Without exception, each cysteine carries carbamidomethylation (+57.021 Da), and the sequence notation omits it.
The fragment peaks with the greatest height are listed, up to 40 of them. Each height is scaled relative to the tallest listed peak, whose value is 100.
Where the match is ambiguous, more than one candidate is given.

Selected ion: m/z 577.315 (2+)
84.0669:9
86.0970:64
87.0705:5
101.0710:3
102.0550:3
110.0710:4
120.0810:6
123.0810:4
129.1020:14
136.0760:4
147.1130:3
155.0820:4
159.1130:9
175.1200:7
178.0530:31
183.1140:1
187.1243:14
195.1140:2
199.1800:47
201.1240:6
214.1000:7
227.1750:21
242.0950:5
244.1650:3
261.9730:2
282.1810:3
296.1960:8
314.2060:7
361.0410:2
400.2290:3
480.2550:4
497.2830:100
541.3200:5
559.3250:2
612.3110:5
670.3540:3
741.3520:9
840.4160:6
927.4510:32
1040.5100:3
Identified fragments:
175.1200  y1 +R
400.2290  y3 +PQ
497.2830  y4 +P
612.3110  y5 +D
741.3520  y6 +E
840.4160  y7 +V
927.4510  y8 +S
227.1750  b2 +IL
314.2060  b3 +S
480.2550  y4-NH3
296.1960  b3-H2O
199.1800  a2
183.1140  LS-H2O internal
195.1140  PP internal
201.1240  LS internal
86.0970  imm. L/I
101.0710  imm. Q
102.0550  imm. E
Possible identities:
1) ILSVEDPPQR | almost certain
Modifications: none
Formula: C50H84N14O17
Matched intensity: 70%
Cleavages seen: 7 of 9
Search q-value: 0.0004
Order not fixed by the main ion series: P8-Q9

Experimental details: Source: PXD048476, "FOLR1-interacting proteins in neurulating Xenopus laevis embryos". The sample was obtained from Xenopus laevis. The study asks how folate receptor 1 (FOLR1) acts during neural tube formation beyond its role in folate transport. FOLR1 was immunoprecipitated from lysates of neurulating Xenopus laevis embryos, and the co-precipitated proteins were identified by LC-MS/MS. Control immunoprecipitations used anti-GFP antibody or normal rabbit IgG. Proteins were digested with trypsin. Acquired on Q Exactive.